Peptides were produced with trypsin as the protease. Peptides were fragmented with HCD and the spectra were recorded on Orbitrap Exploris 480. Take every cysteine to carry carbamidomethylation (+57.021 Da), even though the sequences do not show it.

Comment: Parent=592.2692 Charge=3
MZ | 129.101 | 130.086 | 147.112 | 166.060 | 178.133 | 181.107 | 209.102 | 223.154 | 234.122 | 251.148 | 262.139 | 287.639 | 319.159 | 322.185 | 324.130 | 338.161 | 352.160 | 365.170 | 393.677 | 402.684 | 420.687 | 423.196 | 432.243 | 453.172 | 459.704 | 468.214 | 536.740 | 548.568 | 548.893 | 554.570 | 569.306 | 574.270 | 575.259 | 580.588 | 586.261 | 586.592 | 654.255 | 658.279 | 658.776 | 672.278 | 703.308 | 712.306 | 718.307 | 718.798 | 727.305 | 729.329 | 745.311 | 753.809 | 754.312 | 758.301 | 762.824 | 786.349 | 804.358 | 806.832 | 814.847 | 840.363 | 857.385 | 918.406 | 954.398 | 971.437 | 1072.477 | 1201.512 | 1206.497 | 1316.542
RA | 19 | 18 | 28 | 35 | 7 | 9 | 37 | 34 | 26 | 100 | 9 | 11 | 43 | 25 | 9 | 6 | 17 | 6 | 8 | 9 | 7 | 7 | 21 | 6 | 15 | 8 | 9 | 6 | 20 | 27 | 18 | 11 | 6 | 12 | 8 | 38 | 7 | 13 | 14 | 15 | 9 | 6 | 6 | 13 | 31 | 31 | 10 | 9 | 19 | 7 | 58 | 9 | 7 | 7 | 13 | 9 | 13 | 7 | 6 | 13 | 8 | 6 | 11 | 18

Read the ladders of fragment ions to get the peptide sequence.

The precursor m/z of 592.2692 at charge 3+ translates to a neutral mass of 1773.786 Da.

y fragments, read from the C-terminus, starting with one water and one proton (19.018):
y1 147.112: +128.094 = K
y2 262.139: +115.027 = D
y3 319.159: +57.020 = G
y4 432.243: +113.084 = L/I
y5 569.306: +137.063 = H
y6 729.329: +160.023 = C(+57.02)
y7 857.385: +128.056 = Q
y8 971.437: +114.052 = N
y9 1072.477: +101.040 = T
y10 1201.512: +129.035 = E
y11 1316.542: +115.030 = D
Intact peptide (MH+) less the final y ion: 458.25 = a gap of unknown composition

b ions read from the N-terminal end; the starting point is a proton (1.007):
b2 251.148: +250.141 = possibly H + L/I (order not shown)
b3 322.185: +71.037 = A
b5 574.270: +252.085 = possibly D + H (order not shown)
b6 703.308: +129.038 = E
b7 804.358: +101.050 = T
b8 918.406: +114.048 = N
b10 1206.497: +288.091 = possibly C(+57.02) + Q (order not shown)

Joining the ladders at b 322.185 and y 1316.542: 137.07 = H

Partial sequence: {250.141}AHDETNQCHLGDK. Each L may be isoleucine.

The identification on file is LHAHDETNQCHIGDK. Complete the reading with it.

250.141 Da is LH, whose residues add up to 250.143.
Total: 1773.785 Da calculated, 1773.786 Da from the precursor.

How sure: 99%
Fragment annotation:
129.101 y1-H2O
130.086 y1-NH3
147.112 y1
181.107 internal HA-CO
209.102 internal HA
223.154 a2
251.148 b2
262.139 y2
287.639 b5^2
319.159 y3
322.185 b3
324.130 internal AHD
352.160 b6^2
365.170 y6^2
393.677 b7-H2O^2
402.684 b7^2
420.687 y7-NH3^2
423.196 internal HIGD
432.243 y4
453.172 internal AHDE
459.704 b8^2
536.740 y9^2
554.570 y14^3
569.306 y5
574.270 b5
586.261 p-H2O^3
586.592 p-NH3^3
658.776 y11^2
672.278 b11^2
703.308 b6
712.306 y6-NH3
718.307 y12-H2O^2
718.798 y12-NH3^2
727.305 y12^2
729.329 y6
753.809 y13-H2O^2
754.312 y13-NH3^2
762.824 y13^2
786.349 b7-H2O
804.358 b7
814.847 b14^2
840.363 y7-NH3
857.385 y7
918.406 b8
954.398 y8-NH3
971.437 y8
1072.477 y9
1201.512 y10
1206.497 b10
1316.542 y11